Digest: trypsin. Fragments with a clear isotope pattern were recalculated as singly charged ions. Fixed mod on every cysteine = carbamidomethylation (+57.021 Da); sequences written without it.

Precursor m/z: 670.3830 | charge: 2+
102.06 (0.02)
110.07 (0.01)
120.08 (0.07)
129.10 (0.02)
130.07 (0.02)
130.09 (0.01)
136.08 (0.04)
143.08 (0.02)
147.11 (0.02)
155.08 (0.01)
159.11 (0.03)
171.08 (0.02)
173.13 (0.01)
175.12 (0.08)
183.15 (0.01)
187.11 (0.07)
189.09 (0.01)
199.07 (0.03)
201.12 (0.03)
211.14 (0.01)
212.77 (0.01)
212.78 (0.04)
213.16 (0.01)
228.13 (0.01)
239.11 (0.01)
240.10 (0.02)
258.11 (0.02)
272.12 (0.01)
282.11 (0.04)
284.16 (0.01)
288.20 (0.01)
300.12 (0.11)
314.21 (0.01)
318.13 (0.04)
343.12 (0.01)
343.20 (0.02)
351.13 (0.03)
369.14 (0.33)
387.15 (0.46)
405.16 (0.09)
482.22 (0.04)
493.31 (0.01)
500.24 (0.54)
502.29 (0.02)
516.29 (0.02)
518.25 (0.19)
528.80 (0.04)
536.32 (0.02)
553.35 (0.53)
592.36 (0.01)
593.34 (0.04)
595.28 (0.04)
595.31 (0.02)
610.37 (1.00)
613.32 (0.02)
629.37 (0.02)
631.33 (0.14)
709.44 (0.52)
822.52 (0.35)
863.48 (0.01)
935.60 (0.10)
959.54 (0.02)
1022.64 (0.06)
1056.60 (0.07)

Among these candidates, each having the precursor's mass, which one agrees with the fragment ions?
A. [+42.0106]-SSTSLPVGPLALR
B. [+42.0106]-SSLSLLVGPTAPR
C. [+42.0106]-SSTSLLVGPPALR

Selected: C, [+42.0106]-SSTSLLVGPPALR.

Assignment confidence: 99%
Annotated peaks: 102.06 [a1+]; 155.08 [internal-GP]; 173.13 [internal-SL-CO]; 175.12 [y1+]; 189.09 [a2+]; 199.07 [b2-H2O+]; 201.12 [internal-SL]; 213.16 [internal-LV]; 288.20 [y2+]; 300.12 [b3-H2O+]; 314.21 [internal-SLL]; 318.13 [b3+]; 387.15 [b4-H2O+]; 405.16 [b4+]; 500.24 [b5-H2O+]; 518.25 [b5+]; 536.32 [y5-NH3+]; 553.35 [y5+]; 593.34 [y6-NH3+]; 610.37 [y6+]; 613.32 [b6-H2O+]; 631.33 [b6+]; 709.44 [y7+]; 822.52 [y8+]; 935.60 [y9+]; 1022.64 [y10+]